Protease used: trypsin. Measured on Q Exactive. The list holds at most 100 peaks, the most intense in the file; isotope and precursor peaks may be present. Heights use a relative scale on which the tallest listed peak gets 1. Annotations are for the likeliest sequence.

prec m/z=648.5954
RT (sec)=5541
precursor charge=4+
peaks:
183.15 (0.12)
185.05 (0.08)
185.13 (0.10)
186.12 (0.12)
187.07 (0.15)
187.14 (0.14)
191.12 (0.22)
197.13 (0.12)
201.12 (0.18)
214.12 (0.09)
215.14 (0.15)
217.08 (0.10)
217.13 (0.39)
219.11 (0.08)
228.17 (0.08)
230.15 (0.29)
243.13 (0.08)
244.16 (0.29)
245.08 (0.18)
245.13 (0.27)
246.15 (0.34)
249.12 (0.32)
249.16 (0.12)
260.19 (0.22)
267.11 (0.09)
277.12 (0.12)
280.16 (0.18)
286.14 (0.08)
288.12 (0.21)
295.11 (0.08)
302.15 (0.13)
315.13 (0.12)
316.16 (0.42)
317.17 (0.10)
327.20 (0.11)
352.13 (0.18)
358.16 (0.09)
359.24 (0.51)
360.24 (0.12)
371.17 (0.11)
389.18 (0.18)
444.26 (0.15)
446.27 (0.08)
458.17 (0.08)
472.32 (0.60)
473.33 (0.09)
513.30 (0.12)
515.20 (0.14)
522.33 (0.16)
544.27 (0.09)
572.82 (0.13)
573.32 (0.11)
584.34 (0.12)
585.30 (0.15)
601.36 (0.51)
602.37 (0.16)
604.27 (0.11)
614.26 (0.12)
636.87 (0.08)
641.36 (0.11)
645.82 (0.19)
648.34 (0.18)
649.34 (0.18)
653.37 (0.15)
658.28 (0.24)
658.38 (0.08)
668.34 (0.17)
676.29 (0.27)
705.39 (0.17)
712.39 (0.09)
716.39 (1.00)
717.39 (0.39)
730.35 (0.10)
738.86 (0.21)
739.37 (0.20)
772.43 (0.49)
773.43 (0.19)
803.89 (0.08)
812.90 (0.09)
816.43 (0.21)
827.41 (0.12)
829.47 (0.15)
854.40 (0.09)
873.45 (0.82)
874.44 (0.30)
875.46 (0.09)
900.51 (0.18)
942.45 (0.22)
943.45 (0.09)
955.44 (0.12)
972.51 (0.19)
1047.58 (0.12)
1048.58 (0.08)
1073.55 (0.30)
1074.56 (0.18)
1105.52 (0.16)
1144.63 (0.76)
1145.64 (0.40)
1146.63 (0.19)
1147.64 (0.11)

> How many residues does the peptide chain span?
Length: 24 residues.

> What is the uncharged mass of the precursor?
M = (m/z − 1.00728) × 4 = 2590.352 Da.

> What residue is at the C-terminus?
Residue: arginine (R).

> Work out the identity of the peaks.
228.17 (b2+), 246.15 (y2+), 286.14 (internal GLD), 315.13 (internal DAGA), 316.16 (internal PFA), 317.17 (internal PFA iso1), 327.20 (internal TKP), 359.24 (y3+), 444.26 (internal KPFA), 472.32 (y4+), 473.33 (y4+ iso1), 513.30 (b5+), 544.27 (internal PFAID), 572.82 (y10++), 573.32 (y10++ iso1), 584.34 (b6+), 601.36 (y5+), 602.37 (y5+ iso1), 636.87 (y11++), 641.36 (b7+), 712.39 (b8+), 716.39 (y6+), 717.39 (y6+ iso1), 827.41 (b9+), 829.47 (y7+), 873.45 (b17-NH3++), 900.51 (y8+), 942.45 (b10+), 943.45 (b10+ iso1), 1047.58 (y9+), 1048.58 (y9+ iso1), 1105.52 (b11+), 1144.63 (y10+), 1145.64 (y10+ iso1), 1146.63 (y10+ iso2)

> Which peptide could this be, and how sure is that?
VKGLDAGADDYLTKPFAIDELLAR, probability 99%
Another precursor seems to contribute: TGEPFGSPVTVGYMYVLK (3+), giving 260.19 (y2+), 288.12 (b3+), 522.33 (y4+), 653.37 (y5+), 676.29 (b7+), 816.43 (y6+), 972.51 (y8+)